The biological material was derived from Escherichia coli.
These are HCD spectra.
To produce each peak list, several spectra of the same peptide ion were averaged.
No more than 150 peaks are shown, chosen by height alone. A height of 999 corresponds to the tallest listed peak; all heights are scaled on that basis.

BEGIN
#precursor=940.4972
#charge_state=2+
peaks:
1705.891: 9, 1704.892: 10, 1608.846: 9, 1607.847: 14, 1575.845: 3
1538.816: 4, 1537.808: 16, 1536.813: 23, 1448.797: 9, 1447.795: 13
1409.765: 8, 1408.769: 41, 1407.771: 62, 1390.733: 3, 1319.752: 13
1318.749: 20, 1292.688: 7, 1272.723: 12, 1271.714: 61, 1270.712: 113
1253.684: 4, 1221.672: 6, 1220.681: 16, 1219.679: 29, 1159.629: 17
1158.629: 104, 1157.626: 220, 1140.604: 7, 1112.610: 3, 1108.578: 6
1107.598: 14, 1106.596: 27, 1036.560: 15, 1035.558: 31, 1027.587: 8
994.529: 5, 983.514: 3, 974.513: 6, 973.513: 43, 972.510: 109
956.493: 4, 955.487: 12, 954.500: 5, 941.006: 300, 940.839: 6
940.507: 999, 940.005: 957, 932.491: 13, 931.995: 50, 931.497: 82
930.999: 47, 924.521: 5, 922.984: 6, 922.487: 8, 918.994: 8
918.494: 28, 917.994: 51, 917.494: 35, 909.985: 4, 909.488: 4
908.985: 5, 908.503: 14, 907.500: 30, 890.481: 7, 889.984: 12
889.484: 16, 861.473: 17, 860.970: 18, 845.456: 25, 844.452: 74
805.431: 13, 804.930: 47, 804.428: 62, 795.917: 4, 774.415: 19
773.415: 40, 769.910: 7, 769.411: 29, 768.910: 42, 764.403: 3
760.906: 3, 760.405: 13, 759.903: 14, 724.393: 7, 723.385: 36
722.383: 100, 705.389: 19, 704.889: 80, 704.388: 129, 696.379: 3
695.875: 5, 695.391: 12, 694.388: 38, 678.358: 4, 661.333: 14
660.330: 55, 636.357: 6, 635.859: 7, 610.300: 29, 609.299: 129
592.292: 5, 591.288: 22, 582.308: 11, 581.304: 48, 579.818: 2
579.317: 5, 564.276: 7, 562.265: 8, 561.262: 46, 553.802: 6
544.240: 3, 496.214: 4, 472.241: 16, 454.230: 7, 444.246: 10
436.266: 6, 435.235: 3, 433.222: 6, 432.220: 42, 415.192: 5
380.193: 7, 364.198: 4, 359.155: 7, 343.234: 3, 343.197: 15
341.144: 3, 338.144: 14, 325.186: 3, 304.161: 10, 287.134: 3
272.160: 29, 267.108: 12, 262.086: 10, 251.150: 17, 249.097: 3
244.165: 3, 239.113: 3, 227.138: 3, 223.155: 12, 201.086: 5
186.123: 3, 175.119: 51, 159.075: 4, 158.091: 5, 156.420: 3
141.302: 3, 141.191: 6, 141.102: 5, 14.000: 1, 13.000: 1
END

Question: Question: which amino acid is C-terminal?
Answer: Arginine [R].

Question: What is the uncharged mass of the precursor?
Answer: By the relation M = (m/z − 1.00728) × 2, M is 1878.980 Da.

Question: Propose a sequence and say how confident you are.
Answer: TGIAEHIK(cm)QAIVEQER
Confidence: very strong

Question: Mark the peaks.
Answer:
| m/z | ion |
|---|---|
| 175.119 | y1 |
| 304.161 | y2 |
| 432.220 | y3 |
| 561.262 | y4 |
| 660.330 | y5 |
| 773.415 | y6 |
| 844.452 | y7 |
| 972.510 | y8 |
| 159.075 | b2 |
| 272.160 | b3 |
| 343.197 | b4 |
| 472.241 | b5 |
| 609.299 | b6 |
| 722.383 | b7 |
| 158.091 | y1-NH3 |
| 287.134 | y2-NH3 |
| 415.192 | y3-NH3 |
| 544.240 | y4-NH3 |
| 954.500 | y8-H2O |
| 955.487 | y8-NH3 |
| 1140.604 | y9-H2O |
| 1253.684 | y10-H2O |
| 1390.733 | y11-H2O |
| 695.875 | y11-H2O++ |
| 795.917 | y13-H2O++ |
| 1704.892 | y14-NH3 |
| 325.186 | b4-H2O |
| 454.230 | b5-H2O |
| 591.288 | b6-H2O |
| 244.165 | a3 |
| 444.246 | a5 |
| 581.304 | a6 |
| 694.388 | a7 |
| 931.497 | parent-H2O++ |
| 940.507 | parent++ |
| 201.086 | int. AE |
| 223.155 | int. HI-CO |
| 239.113 | int. EH-CO |
| 249.097 | int. EH-H2O |
| 251.150 | int. HI |
| 267.108 | int. EH |
| 338.144 | int. AEH |
| 380.193 | int. EHI |
| 433.222 | y3 iso1 |
| 562.265 | y4 iso1 |
| 582.308 | a6 iso1 |
| 592.292 | b6-H2O iso1 |
| 610.300 | b6 iso1 |
| 661.333 | y5 iso1 |
| 695.391 | a7 iso1 |
| 696.379 | y11-H2O++ iso1 |
| 723.385 | b7 iso1 |
| 724.393 | b7 iso2 |
| 774.415 | y6 iso1 |
| 845.456 | y7 iso1 |
| 931.995 | parent-H2O++ iso1 |
| 932.491 | parent-H2O++ iso2 |
| 941.006 | parent++ iso1 |
| 956.493 | y8-NH3 iso1 |
| 973.513 | y8 iso1 |
| 974.513 | y8 iso2 |
| 1705.891 | y14-NH3 iso1 |